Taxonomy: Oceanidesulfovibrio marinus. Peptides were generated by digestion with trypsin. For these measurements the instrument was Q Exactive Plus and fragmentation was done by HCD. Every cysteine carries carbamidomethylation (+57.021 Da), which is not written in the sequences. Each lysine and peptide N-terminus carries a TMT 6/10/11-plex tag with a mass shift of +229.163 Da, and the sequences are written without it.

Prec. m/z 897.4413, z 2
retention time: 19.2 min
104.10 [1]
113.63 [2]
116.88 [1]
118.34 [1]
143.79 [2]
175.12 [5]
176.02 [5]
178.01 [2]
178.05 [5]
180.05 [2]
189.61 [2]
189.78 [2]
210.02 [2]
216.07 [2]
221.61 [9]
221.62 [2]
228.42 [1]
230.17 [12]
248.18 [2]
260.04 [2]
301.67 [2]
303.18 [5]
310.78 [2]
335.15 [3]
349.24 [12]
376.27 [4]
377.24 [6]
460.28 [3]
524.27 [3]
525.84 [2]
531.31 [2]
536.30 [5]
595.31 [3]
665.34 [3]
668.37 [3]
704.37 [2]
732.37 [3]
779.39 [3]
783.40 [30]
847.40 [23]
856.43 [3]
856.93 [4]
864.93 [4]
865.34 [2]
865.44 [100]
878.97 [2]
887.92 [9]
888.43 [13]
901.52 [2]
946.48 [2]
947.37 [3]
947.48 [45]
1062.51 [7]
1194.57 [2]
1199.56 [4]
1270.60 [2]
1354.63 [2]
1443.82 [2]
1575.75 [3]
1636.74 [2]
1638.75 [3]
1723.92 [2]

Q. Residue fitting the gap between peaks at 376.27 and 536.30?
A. Spacing 160.03 -> cysteine (C) with carbamidomethylation, residue mass 160.03.

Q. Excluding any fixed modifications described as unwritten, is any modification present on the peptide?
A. Yes, the peptide has oxidation on M2.

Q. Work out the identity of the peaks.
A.
ion	m/z
y1+ +K	376.27
y2+ +C	536.30
y3+ +E	665.34
y4+ +N	779.39
y6+ +PA	947.48
y7+ +D	1062.51
y8+ +H	1199.56
y9+ +A	1270.60
b1+ +F	377.24
b2+ +M[+15.9949]	524.27
b3+ +A	595.31
b4+ +H	732.37
b5+ +D	847.40
b2-CH4SO+	460.28
b3-CH4SO+	531.31
b4-CH4SO+	668.37
b5-CH4SO+	783.40
b9-CH4SO+	1194.57
a1+	349.24
a4+	704.37
parent-CH4SO++	865.44
parent-H2O++	888.43
cleaved tag	230.17

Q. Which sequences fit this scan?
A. FM[+15.9949]AHDPANECK
Probability: 99%